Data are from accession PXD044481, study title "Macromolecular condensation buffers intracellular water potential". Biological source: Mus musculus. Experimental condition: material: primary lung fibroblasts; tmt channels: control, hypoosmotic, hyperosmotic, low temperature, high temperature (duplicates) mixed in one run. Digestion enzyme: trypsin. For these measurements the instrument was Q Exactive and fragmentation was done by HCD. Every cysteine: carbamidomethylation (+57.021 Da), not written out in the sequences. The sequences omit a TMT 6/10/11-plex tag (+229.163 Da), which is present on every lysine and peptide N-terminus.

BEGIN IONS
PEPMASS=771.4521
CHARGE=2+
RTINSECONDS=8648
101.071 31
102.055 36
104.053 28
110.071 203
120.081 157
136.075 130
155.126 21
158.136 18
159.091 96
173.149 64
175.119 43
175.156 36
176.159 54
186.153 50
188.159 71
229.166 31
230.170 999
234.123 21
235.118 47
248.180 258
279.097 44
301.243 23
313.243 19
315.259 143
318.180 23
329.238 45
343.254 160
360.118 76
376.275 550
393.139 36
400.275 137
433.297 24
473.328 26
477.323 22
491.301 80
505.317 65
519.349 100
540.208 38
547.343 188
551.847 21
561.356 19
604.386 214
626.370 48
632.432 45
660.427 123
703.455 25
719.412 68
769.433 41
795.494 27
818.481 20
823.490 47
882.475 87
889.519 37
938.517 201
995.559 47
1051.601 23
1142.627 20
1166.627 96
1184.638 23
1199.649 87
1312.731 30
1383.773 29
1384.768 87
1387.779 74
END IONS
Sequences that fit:
1. LGFLYDLDK	99%
Theoretical neutral mass: 1540.8907 Da | Precursor mass error: -0.7 ppm | Cleavages seen: 8 of 8 | Protein: Rho family-interacting cell polarization regulator 1 (Ripor1, Q68FE6) | Taxon: Mus musculus
Assigned peaks: {"120.081": "Imm-F", "136.075": "Imm-Y", "230.170": "intact tag", "279.097": "YD internal", "315.259": "a1", "318.180": "GFL internal", "343.254": "b1", "376.275": "y1", "400.275": "b2", "491.301": "y2", "519.349": "a3", "547.343": "b3", "604.386": "y3", "632.432": "a4", "660.427": "b4", "719.412": "y4", "795.494": "a5", "823.490": "b5", "882.475": "y5", "938.517": "b6", "995.559": "y6", "1051.601": "b7", "1142.627": "y7", "1166.627": "b8", "1199.649": "y8"}